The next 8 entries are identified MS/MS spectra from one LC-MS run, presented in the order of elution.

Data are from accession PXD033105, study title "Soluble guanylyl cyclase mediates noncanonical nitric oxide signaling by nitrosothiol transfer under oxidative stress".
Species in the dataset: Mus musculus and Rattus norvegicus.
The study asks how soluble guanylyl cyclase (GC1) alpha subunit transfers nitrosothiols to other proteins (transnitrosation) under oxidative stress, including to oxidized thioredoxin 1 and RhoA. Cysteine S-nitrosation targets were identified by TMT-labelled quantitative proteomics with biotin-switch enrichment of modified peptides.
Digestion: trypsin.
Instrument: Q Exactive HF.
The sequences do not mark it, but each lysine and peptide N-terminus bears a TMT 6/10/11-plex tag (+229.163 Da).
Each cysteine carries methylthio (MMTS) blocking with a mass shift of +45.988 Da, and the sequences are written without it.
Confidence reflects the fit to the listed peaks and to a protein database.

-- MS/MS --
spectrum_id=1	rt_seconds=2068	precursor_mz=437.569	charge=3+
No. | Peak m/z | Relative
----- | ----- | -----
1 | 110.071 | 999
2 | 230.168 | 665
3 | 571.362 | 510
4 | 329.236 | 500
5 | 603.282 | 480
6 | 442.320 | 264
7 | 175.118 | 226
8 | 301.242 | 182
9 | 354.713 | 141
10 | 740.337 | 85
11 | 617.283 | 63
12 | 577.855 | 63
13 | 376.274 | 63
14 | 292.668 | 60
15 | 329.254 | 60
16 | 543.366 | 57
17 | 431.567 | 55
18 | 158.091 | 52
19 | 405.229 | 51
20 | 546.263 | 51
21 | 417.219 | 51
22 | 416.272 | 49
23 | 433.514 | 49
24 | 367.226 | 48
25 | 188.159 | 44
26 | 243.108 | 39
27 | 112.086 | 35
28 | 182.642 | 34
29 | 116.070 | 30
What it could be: {"VIEHGEQNR": "secure"}
Assigned peaks: 110.071 -> Imm-H; 112.086 -> Imm-R-NH3; 158.091 -> y(1)-NH3; 175.118 -> y(1); 230.168 -> intact tag; 243.108 -> int QN; 301.242 -> a(1); 329.236 -> b(1); 354.713 -> b(4)++; 417.219 -> y(3); 431.567 -> p-H2O+++; 442.320 -> b(2); 543.366 -> a(3); 546.263 -> y(4); 571.362 -> b(3); 603.282 -> y(5); 740.337 -> y(6)

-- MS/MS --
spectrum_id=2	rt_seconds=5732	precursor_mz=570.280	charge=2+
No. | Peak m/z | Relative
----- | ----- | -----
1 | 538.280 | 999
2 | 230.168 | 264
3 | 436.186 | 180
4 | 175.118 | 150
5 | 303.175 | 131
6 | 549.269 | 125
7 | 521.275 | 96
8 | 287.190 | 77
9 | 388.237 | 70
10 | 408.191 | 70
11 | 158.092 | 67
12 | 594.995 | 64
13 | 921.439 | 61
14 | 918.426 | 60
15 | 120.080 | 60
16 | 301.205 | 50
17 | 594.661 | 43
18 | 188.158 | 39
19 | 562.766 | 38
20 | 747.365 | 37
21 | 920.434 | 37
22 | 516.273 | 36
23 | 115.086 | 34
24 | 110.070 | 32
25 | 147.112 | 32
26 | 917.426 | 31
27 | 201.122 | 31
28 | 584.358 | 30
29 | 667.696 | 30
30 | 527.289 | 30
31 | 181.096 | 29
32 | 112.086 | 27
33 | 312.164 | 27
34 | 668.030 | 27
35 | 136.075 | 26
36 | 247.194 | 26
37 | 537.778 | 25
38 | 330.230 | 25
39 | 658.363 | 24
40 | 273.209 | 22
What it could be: {"GCIPTM[Oxidation]AR": "secure"}
Assigned peaks: 112.086 -> Imm-R-NH3; 158.092 -> y(1)-NH3; 175.118 -> y(1); 230.168 -> intact tag; 287.190 -> b(1); 408.191 -> a(2); 436.186 -> b(2); 521.275 -> a(3); 527.289 -> y(5)-CH4SO; 538.280 -> p-CH4SO++; 549.269 -> b(3); 747.365 -> b(5)

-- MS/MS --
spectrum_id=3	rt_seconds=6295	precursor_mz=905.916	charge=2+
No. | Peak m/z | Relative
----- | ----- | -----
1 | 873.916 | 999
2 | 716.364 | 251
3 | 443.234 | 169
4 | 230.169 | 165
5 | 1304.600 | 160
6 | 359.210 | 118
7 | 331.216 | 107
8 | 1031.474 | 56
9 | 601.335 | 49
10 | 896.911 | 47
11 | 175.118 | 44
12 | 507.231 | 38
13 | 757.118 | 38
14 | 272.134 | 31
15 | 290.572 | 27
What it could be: {"ELEDATETADAM[Oxidation]NR": "probable"}
Assigned peaks: 175.118 -> y(1); 230.169 -> intact tag; 272.134 -> y(2)-NH3; 331.216 -> a(1); 359.210 -> b(1); 443.234 -> y(4)-CH4SO; 507.231 -> y(4); 601.335 -> b(3); 716.364 -> b(4); 873.916 -> p-CH4SO++; 896.911 -> p-H2O++; 1031.474 -> y(10)-CH4SO; 1304.600 -> b(10)

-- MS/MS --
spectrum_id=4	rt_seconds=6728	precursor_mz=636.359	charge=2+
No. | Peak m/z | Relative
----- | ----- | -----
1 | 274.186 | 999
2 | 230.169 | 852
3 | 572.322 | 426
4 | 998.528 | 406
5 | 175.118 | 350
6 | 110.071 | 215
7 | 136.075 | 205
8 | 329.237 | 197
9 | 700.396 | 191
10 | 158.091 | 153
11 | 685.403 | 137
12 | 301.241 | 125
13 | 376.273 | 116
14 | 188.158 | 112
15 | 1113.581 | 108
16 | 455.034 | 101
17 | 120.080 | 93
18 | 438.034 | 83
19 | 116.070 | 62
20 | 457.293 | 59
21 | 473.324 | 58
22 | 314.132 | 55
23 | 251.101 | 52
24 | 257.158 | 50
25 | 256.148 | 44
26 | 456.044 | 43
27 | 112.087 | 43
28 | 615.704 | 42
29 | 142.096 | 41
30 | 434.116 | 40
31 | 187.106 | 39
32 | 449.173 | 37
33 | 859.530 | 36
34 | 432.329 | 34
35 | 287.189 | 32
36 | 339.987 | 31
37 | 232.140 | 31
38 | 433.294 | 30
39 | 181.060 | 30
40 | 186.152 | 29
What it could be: {"VQDLPTDVR": "secure"}
Assigned peaks: 112.087 -> Imm-R-NH3; 158.091 -> y(1)-NH3; 175.118 -> y(1); 230.169 -> intact tag; 257.158 -> y(2)-NH3; 274.186 -> y(2); 301.241 -> a(1); 314.132 -> int PTD; 329.237 -> b(1); 457.293 -> b(2); 572.322 -> b(3); 685.403 -> b(4); 700.396 -> y(6); 998.528 -> b(7)

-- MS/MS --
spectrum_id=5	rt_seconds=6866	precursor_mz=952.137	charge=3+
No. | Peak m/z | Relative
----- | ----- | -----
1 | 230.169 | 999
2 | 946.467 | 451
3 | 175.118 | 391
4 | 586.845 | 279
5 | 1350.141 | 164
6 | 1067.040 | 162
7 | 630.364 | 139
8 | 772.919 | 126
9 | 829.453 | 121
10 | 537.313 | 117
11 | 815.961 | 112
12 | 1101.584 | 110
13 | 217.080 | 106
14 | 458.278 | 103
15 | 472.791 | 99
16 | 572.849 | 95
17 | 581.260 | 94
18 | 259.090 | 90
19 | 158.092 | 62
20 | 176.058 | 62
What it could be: {"VEKEEVSGGGGGISEEEAAQYDR": "probable"}
Assigned peaks: 158.092 -> y(1)-NH3; 175.118 -> y(1); 217.080 -> int SE; 230.169 -> intact tag; 259.090 -> int EE; 458.278 -> b(2); 472.791 -> b(4)++; 537.313 -> b(5)++; 581.260 -> y(4); 586.845 -> b(6)++; 630.364 -> b(7)++; 772.919 -> b(12)++; 829.453 -> b(13)++; 946.467 -> p-NH3+++

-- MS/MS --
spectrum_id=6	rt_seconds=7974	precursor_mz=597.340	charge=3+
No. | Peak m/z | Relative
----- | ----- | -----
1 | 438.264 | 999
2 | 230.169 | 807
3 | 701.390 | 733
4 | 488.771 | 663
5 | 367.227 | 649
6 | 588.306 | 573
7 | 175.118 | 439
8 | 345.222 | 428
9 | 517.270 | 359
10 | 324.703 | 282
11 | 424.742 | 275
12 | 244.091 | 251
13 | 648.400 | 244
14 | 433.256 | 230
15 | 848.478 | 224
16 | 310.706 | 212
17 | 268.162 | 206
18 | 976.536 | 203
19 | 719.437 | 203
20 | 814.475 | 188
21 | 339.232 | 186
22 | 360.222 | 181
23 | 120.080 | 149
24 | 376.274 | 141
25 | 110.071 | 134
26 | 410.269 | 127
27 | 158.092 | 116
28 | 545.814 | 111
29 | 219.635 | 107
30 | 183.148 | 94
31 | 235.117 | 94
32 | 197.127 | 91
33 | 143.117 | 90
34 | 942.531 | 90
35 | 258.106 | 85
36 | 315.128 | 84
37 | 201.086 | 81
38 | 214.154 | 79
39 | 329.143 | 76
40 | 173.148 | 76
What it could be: {"HAPLAEQILAGDAVR": "secure"}
Assigned peaks: 110.071 -> Imm-H; 158.092 -> y(1)-NH3; 175.118 -> y(1); 201.086 -> int AE; 219.635 -> b(2)++; 230.169 -> intact tag; 244.091 -> int AGD; 258.106 -> int EQ; 268.162 -> b(3)++; 315.128 -> int AGDA; 324.703 -> b(4)++; 329.143 -> int AEQ; 339.232 -> a(1); 345.222 -> y(3); 360.222 -> b(5)++; 367.227 -> b(1); 410.269 -> a(2); 424.742 -> b(6)++; 438.264 -> b(2); 488.771 -> b(7)++; 517.270 -> y(5); 588.306 -> y(6); 648.400 -> b(4); 701.390 -> y(7); 719.437 -> b(5); 814.475 -> y(8); 848.478 -> b(6); 942.531 -> y(9); 976.536 -> b(7)

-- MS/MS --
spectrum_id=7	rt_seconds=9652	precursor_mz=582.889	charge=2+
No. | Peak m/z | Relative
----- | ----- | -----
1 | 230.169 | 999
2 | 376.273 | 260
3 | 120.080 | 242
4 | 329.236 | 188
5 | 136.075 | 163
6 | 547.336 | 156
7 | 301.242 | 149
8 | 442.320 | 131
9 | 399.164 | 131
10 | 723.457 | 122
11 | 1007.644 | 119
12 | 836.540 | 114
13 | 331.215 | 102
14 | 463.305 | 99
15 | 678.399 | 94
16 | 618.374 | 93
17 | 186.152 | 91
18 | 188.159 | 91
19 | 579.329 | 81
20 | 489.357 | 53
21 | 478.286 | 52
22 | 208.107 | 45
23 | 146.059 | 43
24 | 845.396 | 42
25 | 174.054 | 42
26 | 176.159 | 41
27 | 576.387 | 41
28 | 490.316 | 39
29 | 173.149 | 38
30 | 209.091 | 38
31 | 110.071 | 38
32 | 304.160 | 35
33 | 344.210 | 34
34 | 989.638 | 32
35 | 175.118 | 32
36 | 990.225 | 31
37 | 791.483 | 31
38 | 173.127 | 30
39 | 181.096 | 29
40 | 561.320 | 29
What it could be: {"VLVRPVPR": "probable"}
Assigned peaks: 175.118 -> y(1); 230.169 -> intact tag; 301.242 -> a(1); 329.236 -> b(1); 442.320 -> b(2); 723.457 -> y(6); 836.540 -> y(7)

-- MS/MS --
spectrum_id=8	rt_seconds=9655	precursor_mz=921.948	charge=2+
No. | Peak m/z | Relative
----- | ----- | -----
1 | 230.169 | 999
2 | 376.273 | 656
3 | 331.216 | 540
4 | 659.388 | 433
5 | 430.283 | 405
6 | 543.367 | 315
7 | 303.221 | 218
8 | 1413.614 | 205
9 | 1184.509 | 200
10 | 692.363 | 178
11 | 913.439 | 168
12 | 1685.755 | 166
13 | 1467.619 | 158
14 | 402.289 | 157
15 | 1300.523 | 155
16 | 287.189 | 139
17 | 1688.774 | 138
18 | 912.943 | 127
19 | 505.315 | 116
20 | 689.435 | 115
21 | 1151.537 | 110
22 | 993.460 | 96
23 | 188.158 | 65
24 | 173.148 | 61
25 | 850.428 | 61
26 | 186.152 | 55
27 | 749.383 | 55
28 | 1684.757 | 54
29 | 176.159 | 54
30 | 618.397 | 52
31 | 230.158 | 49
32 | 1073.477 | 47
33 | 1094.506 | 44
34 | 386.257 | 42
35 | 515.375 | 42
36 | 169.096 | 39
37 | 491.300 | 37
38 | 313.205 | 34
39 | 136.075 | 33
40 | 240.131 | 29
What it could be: {"TVLCGTCGQPADK": "secure"}
Assigned peaks: 169.096 -> int PA; 230.169 -> intact tag; 303.221 -> a(1); 331.216 -> b(1); 376.273 -> y(1); 402.289 -> a(2); 430.283 -> b(2); 491.300 -> y(2); 515.375 -> a(3); 543.367 -> b(3); 659.388 -> y(4); 692.363 -> b(4); 749.383 -> b(5); 850.428 -> b(6); 912.943 -> p-H2O++; 913.439 -> p-NH3++; 993.460 -> y(7); 1094.506 -> y(8); 1151.537 -> y(9); 1184.509 -> b(9); 1300.523 -> y(10); 1413.614 -> y(11); 1467.619 -> b(12)